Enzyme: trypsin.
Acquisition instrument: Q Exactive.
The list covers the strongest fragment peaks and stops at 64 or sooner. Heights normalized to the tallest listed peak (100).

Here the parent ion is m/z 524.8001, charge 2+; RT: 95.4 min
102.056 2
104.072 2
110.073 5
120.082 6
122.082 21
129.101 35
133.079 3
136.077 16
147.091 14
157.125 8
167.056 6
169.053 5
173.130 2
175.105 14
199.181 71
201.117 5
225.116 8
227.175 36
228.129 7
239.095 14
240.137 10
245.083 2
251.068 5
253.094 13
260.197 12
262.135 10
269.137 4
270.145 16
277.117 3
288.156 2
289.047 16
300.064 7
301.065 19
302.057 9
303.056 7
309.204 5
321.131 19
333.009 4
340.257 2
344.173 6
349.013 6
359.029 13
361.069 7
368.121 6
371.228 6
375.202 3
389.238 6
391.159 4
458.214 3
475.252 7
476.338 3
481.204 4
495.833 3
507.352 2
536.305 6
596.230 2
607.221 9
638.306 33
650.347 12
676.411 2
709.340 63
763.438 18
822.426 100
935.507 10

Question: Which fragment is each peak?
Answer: 638.306 y4, 709.340 y5 +A, 822.426 y6 +L, 935.507 y7 +L, 227.175 b2 +LL, 340.257 b3 +L, 344.173 y2-NH3, 458.214 y3-NH3, 199.181 a2, 136.077 imm(Y)

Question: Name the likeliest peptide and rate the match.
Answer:
1) LLLAYNWR | good, 95%

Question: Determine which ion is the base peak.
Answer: The m/z 822.426 peak is y6, meaning the last 6 residues (LAYNWR), charge 1+.

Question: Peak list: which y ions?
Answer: y4, y5, y6 and y7.